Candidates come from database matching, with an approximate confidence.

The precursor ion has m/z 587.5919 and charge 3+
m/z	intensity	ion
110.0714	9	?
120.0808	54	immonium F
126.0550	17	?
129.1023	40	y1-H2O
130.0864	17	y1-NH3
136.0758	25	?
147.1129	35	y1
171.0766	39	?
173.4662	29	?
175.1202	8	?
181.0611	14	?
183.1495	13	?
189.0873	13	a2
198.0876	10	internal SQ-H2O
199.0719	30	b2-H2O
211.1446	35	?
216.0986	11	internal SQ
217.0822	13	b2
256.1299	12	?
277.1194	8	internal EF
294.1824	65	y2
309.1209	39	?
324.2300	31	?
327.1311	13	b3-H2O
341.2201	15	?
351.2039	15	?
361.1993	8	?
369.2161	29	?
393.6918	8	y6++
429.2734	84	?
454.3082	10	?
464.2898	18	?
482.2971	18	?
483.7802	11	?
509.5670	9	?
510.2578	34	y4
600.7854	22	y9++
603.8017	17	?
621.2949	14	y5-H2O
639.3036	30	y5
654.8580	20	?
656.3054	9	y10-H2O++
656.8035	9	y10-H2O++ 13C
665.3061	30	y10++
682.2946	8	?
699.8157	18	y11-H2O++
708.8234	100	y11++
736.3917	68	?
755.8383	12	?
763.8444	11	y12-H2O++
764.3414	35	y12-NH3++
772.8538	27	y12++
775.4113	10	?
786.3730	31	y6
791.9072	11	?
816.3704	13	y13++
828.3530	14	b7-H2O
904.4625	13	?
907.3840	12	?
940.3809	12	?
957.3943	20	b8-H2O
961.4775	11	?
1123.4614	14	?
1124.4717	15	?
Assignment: ESQSEREEFESEFK
Posterior probability: 99%
Formula: C74H109N19O31; Theoretical neutral mass: 1759.7537 Da; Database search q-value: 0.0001; Protein: Serine/threonine-protein kinase MRCK alpha (CDC42BPA, Q5VT25); Location: 749-762; Organism: Homo sapiens

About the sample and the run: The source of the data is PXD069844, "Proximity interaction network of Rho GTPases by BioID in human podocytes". The sample was prepared from Homo sapiens. The sample: material: immortalized podocytes, streptavidin pulldown; treatment: BioID bait Cdc42; genotype: wild type. Cleaved with trypsin. Instrument: Orbitrap Fusion.